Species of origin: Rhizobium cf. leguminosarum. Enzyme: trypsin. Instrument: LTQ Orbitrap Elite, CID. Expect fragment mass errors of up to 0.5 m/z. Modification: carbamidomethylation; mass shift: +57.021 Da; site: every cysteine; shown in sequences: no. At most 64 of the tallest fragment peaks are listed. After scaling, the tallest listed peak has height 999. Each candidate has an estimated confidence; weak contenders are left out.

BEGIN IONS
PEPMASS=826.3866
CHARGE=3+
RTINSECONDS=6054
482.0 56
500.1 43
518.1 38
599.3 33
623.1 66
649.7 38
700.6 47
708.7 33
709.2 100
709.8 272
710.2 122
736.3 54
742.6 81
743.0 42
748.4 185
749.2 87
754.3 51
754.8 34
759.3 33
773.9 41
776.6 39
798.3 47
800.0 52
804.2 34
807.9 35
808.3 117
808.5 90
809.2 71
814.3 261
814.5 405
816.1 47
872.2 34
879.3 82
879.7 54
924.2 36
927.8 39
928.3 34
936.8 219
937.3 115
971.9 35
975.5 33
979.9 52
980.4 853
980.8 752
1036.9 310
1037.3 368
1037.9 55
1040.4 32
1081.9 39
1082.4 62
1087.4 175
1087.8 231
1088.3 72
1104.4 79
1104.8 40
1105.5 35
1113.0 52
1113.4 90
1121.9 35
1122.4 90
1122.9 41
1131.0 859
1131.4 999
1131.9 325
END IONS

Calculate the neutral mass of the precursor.
2476.138 Da. Working: subtract the proton mass 1.00728 from the m/z, then multiply by 3.

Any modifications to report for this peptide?
Nope.

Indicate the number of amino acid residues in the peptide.
A total of 22 residues.

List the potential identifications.
SESTLSDIFAQGFDKDLGEFDR [secure, 99%]

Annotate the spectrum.
y6: 736.3
y15^2+: 879.3
y16^2+: 936.8
y17^2+: 980.8
y18^2+: 1037.3
y19^2+: 1087.8
y20^2+: 1131.4

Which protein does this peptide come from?
Uncharacterized protein (EHI47_31760, A0A444HM14, Rhizobium leguminosarum), residues 76 to 97; it is shared, with other genes numbering 2.

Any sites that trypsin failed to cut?
missed=1; after K15.

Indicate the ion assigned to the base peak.
The m/z 1131.4 peak is y20^2+, meaning the last 20 residues (STLSDIFAQGFDKDLGEFDR), charge 2+.